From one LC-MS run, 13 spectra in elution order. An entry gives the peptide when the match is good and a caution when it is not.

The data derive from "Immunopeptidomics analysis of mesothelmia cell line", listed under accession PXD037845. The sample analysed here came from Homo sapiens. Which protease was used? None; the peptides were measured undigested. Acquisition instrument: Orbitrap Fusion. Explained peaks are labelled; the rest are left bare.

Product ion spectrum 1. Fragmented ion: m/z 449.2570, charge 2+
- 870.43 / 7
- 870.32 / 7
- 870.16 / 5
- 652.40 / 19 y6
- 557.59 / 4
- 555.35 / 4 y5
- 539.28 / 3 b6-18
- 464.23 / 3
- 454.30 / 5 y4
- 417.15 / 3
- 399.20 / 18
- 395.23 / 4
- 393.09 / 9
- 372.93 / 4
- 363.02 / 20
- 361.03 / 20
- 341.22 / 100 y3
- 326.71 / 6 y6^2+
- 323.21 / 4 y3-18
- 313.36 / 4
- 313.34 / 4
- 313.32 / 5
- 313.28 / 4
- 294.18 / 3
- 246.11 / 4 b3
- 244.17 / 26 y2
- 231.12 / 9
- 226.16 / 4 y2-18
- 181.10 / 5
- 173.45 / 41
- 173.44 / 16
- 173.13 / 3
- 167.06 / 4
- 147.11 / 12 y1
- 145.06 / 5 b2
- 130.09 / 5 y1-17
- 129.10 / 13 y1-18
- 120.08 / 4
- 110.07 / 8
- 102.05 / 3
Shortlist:
1. SGTPTLPPK, probability 0.99

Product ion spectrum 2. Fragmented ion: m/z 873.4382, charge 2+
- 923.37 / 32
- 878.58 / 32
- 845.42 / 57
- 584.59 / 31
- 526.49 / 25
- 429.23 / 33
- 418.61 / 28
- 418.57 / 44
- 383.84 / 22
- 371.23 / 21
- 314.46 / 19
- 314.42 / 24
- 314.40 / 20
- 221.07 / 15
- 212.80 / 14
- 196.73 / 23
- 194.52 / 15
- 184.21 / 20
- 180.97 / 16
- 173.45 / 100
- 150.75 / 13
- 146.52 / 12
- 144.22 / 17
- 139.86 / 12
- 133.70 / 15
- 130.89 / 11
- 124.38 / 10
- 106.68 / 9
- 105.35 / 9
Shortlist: unknown

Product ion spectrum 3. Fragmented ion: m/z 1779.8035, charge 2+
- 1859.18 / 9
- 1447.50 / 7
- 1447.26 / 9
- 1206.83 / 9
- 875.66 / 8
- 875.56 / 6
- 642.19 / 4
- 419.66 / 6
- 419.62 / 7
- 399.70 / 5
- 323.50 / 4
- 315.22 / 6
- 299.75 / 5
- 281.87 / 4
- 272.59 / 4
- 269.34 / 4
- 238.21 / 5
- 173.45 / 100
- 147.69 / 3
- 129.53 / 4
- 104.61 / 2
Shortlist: not identified

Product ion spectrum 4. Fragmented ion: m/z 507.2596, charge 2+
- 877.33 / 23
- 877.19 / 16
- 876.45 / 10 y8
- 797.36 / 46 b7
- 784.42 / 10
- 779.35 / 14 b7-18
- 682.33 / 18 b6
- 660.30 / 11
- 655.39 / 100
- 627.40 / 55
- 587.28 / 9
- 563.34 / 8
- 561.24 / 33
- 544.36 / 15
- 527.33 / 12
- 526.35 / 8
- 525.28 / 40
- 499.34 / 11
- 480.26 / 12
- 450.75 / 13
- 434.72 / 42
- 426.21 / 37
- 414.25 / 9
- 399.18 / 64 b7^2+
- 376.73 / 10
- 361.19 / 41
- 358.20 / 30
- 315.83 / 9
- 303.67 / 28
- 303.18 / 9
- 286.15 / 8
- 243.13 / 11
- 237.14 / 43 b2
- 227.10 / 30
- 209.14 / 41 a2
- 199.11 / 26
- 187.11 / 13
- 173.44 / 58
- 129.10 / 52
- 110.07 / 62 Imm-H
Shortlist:
1. HVKEGMDVV, probability 0.85

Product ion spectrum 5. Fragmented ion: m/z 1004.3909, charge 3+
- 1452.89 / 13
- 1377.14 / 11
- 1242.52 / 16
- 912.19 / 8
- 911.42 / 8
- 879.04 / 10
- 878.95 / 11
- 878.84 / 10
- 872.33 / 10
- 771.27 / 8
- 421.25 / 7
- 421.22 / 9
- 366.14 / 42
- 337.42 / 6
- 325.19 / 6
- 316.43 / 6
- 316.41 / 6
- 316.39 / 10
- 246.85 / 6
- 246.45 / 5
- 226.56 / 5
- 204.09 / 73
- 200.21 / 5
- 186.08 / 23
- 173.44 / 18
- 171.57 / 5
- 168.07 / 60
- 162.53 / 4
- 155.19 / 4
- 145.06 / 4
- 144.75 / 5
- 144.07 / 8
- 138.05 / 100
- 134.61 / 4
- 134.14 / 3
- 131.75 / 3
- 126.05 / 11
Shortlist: no confident match

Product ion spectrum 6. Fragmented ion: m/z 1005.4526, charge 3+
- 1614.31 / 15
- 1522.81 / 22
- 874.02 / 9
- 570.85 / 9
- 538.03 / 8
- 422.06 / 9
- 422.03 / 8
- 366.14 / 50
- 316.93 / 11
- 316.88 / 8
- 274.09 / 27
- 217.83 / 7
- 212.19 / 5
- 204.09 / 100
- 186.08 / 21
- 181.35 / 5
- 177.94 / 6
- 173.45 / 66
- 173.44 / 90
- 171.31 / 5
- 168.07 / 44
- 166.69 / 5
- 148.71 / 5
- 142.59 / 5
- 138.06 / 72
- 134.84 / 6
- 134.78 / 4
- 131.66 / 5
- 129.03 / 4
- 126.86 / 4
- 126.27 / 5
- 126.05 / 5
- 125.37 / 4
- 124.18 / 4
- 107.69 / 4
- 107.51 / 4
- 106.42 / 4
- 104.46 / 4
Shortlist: unidentified

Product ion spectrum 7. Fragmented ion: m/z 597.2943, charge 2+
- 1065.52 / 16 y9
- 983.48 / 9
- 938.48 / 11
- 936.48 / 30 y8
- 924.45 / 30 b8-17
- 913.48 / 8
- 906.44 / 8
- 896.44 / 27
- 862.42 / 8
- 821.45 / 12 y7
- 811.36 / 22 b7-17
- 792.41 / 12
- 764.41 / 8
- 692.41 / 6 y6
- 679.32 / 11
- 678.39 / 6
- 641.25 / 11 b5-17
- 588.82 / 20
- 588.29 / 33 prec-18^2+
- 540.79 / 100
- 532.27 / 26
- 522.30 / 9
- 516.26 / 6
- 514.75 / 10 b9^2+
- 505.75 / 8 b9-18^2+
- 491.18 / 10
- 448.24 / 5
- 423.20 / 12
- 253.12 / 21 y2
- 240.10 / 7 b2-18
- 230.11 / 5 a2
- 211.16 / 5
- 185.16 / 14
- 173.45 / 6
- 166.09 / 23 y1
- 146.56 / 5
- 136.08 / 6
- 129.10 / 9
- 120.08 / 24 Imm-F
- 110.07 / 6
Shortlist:
1. QEDERLGLSF, probability 0.99
Another precursor seems to contribute: RVMEYINRL/2 at m/z 597.33, with 516.26 [b4], 678.39 [y5], 679.32 [b5], 792.41 [b6], 938.48 [y7]

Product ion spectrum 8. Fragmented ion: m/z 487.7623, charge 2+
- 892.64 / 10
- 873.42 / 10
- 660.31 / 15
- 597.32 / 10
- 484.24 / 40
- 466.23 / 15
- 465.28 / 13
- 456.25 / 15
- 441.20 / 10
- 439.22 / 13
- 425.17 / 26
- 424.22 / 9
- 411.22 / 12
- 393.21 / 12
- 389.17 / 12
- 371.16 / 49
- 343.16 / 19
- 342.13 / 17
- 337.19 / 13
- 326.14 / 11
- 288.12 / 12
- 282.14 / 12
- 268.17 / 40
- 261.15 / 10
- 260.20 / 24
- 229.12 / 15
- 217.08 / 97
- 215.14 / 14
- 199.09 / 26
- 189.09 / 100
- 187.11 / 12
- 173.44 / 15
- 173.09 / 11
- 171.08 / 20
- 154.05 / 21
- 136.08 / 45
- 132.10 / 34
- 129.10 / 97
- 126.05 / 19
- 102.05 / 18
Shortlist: unidentified

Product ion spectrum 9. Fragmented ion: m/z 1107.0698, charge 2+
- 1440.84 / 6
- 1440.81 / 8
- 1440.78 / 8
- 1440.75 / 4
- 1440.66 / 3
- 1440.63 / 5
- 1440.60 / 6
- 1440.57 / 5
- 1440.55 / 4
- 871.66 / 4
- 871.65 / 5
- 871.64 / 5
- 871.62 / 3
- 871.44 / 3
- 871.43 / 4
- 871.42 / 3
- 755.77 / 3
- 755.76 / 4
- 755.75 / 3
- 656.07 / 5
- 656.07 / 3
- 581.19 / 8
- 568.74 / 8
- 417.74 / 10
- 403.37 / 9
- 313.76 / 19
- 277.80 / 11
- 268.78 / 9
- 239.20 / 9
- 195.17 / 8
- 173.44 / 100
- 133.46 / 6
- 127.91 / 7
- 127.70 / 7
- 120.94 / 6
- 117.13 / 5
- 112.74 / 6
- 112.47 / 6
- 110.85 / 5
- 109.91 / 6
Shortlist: unknown

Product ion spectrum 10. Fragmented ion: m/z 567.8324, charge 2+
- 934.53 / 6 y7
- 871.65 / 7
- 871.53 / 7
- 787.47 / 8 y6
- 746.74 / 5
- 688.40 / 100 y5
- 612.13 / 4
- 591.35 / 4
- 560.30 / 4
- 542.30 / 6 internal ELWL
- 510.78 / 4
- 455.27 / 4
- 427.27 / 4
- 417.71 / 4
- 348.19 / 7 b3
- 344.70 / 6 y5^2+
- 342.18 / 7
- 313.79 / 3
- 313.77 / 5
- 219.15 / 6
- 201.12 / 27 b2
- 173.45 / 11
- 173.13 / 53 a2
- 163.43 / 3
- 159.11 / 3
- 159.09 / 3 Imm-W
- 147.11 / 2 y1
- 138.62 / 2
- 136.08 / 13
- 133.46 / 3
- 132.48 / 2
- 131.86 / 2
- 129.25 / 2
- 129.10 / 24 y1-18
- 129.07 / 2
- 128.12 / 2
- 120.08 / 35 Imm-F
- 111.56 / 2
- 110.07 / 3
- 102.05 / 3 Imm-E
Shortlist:
1. TVFVELWLK, probability 0.80

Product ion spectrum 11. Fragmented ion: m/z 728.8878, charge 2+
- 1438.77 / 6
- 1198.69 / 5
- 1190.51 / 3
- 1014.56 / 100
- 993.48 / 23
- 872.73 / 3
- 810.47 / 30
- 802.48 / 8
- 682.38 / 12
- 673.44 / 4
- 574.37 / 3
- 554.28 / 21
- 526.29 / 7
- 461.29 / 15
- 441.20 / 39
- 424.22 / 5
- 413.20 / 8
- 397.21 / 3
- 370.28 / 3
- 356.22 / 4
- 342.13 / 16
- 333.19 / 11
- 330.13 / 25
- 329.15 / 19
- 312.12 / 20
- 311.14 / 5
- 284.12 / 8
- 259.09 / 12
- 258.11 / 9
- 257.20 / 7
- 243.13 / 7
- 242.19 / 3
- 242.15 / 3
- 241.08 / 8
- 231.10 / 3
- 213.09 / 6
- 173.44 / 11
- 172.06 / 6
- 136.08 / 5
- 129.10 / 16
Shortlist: no confident match
Part of the spectrum fits: QEAIPDEVIKKW/2 at m/z 728.40, with 258.11 [b2], 329.15 [b3], 333.19 [y2], 461.29 [y3], 574.37 [y4], 673.44 [y5], 802.48 [y6], 1014.56 [y8], 1198.69 [y10]

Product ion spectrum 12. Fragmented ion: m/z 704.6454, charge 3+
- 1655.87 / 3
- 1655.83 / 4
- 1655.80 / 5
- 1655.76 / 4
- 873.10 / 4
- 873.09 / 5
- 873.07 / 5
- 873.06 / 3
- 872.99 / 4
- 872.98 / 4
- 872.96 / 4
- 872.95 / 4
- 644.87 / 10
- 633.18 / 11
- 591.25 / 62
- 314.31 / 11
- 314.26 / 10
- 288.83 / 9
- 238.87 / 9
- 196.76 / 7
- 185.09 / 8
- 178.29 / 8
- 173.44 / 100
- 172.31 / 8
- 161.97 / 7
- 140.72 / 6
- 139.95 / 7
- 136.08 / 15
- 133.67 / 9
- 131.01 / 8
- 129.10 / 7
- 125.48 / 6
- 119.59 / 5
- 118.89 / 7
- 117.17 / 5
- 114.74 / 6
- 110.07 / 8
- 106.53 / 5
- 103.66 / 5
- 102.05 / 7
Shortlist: no peptide assigned

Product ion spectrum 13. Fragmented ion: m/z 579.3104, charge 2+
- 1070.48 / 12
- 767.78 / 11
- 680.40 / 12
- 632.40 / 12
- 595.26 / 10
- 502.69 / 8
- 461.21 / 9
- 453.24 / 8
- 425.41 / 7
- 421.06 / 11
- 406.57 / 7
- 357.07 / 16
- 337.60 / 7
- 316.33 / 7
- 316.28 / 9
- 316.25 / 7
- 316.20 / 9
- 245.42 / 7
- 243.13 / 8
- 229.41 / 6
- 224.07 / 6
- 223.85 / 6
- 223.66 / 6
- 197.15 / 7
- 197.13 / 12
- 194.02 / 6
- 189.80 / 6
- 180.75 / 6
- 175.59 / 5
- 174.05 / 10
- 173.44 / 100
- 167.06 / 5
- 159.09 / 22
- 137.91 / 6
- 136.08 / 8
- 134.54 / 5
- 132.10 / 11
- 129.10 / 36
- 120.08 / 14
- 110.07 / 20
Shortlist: unassigned